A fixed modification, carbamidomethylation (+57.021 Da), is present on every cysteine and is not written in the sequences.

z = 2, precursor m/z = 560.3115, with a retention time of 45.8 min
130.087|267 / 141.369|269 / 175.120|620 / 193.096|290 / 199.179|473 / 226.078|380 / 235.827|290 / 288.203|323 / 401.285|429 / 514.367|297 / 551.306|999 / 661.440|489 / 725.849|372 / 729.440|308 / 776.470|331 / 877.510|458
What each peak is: 175.120 = y1 +R; 288.203 = y2 +I; 401.285 = y3 +L; 514.367 = y4 +L; 661.440 = y5 +F; 776.470 = y6 +D; 877.510 = y7 +T; 226.078 = b2-NH3; 551.306 = parent-H2O++
Plausible peptides: {"QNTDFLLIR": 0.99}
Modifications: none; Molecular formula: C50H82N14O15; Monoisotopic mass: 1118.6084 Da; Mass error: +0.0 ppm; From protein: Transcription initiation factor TFIID subunit 1 (taf-1, G5EGM3); Residues: 681-689; Observed mass: 1118.608 Da

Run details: The sample material stems from Caenorhabditis elegans. Conditions of this sample: material: embryos; treatment: heat stress (26 °C); extract: GFP-Trap immunoprecipitation. Proteolytic enzyme: trypsin. The peptide ions were fragmented by HCD; the mass spectrometer was Orbitrap Exploris 480.